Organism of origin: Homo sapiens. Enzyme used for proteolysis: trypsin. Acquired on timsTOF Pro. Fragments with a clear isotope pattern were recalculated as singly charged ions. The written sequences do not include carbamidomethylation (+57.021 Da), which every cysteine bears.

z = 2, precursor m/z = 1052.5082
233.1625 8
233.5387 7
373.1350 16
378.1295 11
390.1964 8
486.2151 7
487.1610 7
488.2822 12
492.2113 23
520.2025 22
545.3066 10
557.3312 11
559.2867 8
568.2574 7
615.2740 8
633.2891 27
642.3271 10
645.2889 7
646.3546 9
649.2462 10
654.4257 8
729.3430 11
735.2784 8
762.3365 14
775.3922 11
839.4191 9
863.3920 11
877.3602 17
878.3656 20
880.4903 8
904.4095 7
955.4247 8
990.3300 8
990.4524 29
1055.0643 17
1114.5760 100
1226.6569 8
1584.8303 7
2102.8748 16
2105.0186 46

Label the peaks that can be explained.
488.2822 (y4) | 545.3066 (y5) | 646.3546 (y6) | 775.3922 (y7) | 1114.5760 (y10) | 1584.8303 (y14) | 373.1350 (b4) | 520.2025 (b5) | 633.2891 (b6) | 762.3365 (b7) | 877.3602 (b8) | 990.4524 (b9) | 615.2740 (b6-18) | 492.2113 (a5) | 378.1295 (internal DDF)

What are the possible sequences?
AADDFLEDLPLEETGAIER (99%)